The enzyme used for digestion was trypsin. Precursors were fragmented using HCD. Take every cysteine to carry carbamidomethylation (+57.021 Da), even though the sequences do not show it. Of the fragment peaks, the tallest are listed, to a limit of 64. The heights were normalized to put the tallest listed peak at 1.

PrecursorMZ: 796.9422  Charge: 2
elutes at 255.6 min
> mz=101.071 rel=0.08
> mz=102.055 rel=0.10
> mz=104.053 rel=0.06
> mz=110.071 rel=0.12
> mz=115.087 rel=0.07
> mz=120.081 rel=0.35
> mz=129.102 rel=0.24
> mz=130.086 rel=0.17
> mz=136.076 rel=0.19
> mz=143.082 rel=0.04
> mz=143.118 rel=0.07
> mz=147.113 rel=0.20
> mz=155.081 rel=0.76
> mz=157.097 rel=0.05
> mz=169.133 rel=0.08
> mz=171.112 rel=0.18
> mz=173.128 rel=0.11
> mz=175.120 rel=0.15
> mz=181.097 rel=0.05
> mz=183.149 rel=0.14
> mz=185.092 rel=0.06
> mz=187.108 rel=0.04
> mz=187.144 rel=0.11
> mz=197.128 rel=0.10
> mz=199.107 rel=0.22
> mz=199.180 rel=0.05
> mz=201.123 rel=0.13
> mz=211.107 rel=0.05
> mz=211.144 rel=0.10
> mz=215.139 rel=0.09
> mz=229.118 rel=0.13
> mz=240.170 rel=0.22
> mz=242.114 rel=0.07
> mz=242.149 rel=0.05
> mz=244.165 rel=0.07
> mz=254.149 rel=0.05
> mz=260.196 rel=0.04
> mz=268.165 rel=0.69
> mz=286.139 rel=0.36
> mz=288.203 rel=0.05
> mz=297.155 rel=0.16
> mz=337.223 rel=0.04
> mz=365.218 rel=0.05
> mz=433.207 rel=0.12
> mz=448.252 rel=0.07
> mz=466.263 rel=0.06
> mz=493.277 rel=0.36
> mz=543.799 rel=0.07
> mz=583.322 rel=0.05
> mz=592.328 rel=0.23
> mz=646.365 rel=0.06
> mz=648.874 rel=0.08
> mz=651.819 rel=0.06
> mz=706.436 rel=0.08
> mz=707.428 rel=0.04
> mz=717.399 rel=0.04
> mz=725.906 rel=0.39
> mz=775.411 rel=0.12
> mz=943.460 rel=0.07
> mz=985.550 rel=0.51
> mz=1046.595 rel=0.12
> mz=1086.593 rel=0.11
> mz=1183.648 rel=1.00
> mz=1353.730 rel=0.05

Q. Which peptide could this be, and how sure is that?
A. [Carbamyl]-VPGLPTPIENMILR, secure, 99%

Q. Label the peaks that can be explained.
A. {"immonium E": 102.055, "immonium M": 104.053, "a1": 115.087, "b1": 143.082, "y1": 175.120, "int. PGL": 268.165, "y2": 288.203, "b3": 297.155, "int. PGLP": 365.218, "int. PGLPT": 466.263, "y8++": 493.277, "y9++": 543.799, "y10-H2O++": 583.322, "y10++": 592.328, "y5": 646.365, "y11++": 648.874, "y13-NH3++": 717.399, "y13++": 725.906, "y6": 775.411, "y8": 985.550, "y9": 1086.593, "y10": 1183.648}

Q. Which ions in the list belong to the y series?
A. y1, y2, y5, y6, y8, y9, y10, y11 and y13.